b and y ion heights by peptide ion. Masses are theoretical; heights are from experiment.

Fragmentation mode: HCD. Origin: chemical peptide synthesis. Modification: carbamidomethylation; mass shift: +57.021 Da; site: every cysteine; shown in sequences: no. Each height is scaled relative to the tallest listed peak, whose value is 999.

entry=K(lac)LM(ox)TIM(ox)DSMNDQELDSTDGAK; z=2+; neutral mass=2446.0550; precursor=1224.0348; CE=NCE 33
m/z|Intensity|assignment
147.113|607|y1
275.171|920|y3
314.207|999|b2
390.198|546|y4
461.243|521|b3
562.291|442|b4
578.278|796|y6
693.305|414|y7
806.389|588|y8
935.432|493|y9
1178.517|417|y11
$$$$

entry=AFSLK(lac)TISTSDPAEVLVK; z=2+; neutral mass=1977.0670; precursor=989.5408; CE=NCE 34
m/z|Intensity|assignment
147.113|237|y1
219.113|276|b2
246.181|132|y2
306.145|398|b3
359.265|261|y3
419.229|124|b4
458.334|259|y4
587.376|95|y5
619.345|48|b5
720.393|40|b6
755.466|999|y7
870.493|110|y8
957.525|134|y9
1058.573|168|y10
1145.605|678|y11
1223.615|34|b11
1258.689|258|y12
1359.737|403|y13
1559.853|100|y14
$$$$

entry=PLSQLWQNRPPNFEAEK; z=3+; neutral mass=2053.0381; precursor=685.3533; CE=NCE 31
m/z|Intensity|assignment
147.113|574|y1
211.144|643|b2
276.155|77|y2
298.176|231|b3
312.155|811|y5 2+
347.193|277|y3
426.235|931|b4
539.319|437|b5
610.830|61|b10 2+
623.304|30|y5
725.398|68|b6
737.346|15|y6
758.371|255|y12 2+
789.912|69|b13 2+
814.913|511|y13 2+
834.399|88|y7
878.942|171|y14 2+
922.458|576|y15 2+
931.452|191|y8
954.474|64|b16 2+
979.000|240|y16 2+
1087.553|999|y9
1123.601|45|b9
$$$$

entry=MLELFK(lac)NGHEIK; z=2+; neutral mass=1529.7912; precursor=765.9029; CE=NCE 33
m/z|Intensity|assignment
147.113|271|y1
245.132|880|b2
260.197|172|y2
374.174|909|b3
389.239|70|y3
487.258|77|b4
522.777|146|y8 2+
526.298|134|y4
579.319|77|y9 2+
583.320|193|y5
643.841|76|y10 2+
697.363|576|y6
700.383|95|y11 2+
897.479|672|y7
1044.547|999|y8
1157.631|589|y9
1271.609|100|b10
1286.674|575|y10
1384.693|53|b11
1399.758|68|y11
$$$$

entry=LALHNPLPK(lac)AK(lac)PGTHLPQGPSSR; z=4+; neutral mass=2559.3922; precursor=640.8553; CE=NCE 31
m/z|Intensity|assignment
175.119|491|y1
185.128|985|b2
252.132|21|y5 2+
262.151|19|y2
275.161|77|b5 2+
298.213|59|b3
323.687|28|b6 2+
349.183|23|y3
364.688|189|y7 2+
380.229|28|b7 2+
411.883|25|y12 3+
435.271|91|b4
446.236|60|y4
502.267|167|y14 3+
503.257|109|y5
549.314|567|b5
601.323|564|y16 3+
617.320|999|y12 2+
646.367|283|b6
709.383|20|y19 3+
717.378|205|y13 2+
728.369|768|y7
752.897|177|y14 2+
759.451|448|b7
841.453|220|y8
852.955|206|y15 2+
856.504|9|b8
860.481|6|b15 2+
901.481|839|y16 2+
978.512|68|y9
1056.620|36|b9
1127.657|31|b10
1233.633|378|y12
1433.750|47|y13
$$$$

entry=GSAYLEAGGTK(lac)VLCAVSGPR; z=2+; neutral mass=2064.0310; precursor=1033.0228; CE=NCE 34
m/z|Intensity|assignment
175.119|999|y1
216.098|340|b3
272.172|140|y2
329.193|79|y3
379.161|346|b4
416.225|635|y4
492.245|131|b5
515.294|254|y5
586.331|268|y6
621.288|103|b6
775.880|178|b15 2+
1316.699|473|y12
1373.721|919|y13
$$$$